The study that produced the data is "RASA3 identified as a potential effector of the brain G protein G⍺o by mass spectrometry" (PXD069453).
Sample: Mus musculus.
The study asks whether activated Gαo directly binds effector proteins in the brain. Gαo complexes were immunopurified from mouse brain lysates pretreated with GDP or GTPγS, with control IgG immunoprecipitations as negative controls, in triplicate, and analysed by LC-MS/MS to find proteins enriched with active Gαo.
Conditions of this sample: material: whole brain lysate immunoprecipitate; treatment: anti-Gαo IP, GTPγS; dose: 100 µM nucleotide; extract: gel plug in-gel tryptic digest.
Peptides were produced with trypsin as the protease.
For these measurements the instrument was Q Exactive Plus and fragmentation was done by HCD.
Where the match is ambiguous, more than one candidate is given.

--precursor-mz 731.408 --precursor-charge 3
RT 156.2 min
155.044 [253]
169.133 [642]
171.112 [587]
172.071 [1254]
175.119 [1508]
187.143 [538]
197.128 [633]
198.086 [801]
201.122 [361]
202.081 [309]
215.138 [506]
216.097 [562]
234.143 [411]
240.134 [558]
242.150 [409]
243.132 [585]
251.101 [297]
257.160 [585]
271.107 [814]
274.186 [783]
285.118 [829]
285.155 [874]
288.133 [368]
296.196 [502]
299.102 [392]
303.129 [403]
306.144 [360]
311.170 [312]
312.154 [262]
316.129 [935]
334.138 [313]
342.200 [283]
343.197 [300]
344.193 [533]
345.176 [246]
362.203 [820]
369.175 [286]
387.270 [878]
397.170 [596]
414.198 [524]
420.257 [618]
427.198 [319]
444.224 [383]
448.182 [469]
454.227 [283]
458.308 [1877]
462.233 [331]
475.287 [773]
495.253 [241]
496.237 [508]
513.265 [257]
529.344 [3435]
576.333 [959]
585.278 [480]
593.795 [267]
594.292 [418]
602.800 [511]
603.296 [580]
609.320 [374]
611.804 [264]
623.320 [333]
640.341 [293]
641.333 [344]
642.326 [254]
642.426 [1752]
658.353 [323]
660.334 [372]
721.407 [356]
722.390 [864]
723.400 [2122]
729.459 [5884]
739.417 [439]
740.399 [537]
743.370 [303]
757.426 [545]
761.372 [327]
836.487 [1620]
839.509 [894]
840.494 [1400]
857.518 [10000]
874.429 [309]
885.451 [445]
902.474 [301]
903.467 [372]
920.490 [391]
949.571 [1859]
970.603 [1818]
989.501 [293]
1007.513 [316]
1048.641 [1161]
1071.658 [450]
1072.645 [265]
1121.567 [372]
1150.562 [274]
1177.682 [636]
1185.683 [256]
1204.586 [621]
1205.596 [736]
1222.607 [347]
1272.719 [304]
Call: [Acetyl]-QYKPVVYSNTIQSLAAIVR
Estimated confidence: high, 85%
Modified residues: acetylation on the N-terminus
Calculated monoisotopic mass: 2191.2001 Da
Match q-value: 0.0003
Protein: Guanine nucleotide-binding protein G(o) subunit alpha (Gnao1, P18872)
Measured neutral mass: 2191.202 Da
Fragment assignments:
int. PV-CO 169.133
y1+ 175.119
int. TI-CO 187.143
int. PV 197.128
int. NT-H2O 198.086
int. SL 201.122
int. SN 202.081
int. TI 215.138
int. NT 216.097
int. IQ 242.150
int. YS 251.101
y2-NH3+ 257.160
y2+ 274.186
int. SNT-H2O 285.118
int. PVV 296.196
int. SNT 303.129
a2+ 306.144
b2-H2O+ 316.129
b2+ 334.138
int. TIQ 343.197
y3+ 387.270
y8-H2O++ 420.257
b3-H2O+ 444.224
y4+ 458.308
b3+ 462.233
b8-H2O++ 495.253
y5+ 529.344
b10-H2O++ 602.800
b10-NH3++ 603.296
b10++ 611.804
b5-H2O+ 640.341
b5-NH3+ 641.333
y6+ 642.426
b5+ 658.353
int. PVVYSN 660.334
y7+ 729.459
b6-H2O+ 739.417
b6-NH3+ 740.399
b6+ 757.426
y8-H2O+ 839.509
y8-NH3+ 840.494
y8+ 857.518
b7-H2O+ 902.474
b16++ 903.467
b7+ 920.490
y9+ 970.603
b8-H2O+ 989.501
b8+ 1007.513
y10+ 1071.658
b9+ 1121.567
y11+ 1185.683
b10-H2O+ 1204.586
b10-H2O+ iso1 1205.596
b10+ 1222.607
y12+ 1272.719